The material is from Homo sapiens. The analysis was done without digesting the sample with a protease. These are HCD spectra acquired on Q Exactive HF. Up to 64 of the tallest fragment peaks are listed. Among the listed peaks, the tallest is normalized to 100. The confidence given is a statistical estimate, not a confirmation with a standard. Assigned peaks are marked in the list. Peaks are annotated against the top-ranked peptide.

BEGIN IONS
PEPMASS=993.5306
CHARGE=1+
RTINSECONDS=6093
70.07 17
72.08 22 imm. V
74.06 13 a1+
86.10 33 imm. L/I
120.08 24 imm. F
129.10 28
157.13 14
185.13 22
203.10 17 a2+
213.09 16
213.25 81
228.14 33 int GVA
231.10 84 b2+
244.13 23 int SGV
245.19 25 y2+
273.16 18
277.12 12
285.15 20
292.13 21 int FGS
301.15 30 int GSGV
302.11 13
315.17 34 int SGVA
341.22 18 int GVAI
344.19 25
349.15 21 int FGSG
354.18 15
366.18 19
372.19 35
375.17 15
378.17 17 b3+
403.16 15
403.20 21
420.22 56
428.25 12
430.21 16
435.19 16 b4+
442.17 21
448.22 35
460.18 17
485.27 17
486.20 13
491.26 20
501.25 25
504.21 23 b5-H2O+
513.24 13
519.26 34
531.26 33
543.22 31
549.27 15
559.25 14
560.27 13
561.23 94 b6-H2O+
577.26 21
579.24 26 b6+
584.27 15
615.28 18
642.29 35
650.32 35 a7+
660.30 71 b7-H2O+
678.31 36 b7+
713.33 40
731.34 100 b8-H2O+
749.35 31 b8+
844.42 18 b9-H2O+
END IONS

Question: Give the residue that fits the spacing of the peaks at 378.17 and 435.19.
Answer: The match is glycine (G): gap 57.02, residue mass 57.02.

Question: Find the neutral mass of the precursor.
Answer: 992.523 Da, the result of (m/z minus 1.00728) times 1.

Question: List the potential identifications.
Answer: TEFGSGVAIL - confident

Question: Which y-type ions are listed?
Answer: y2.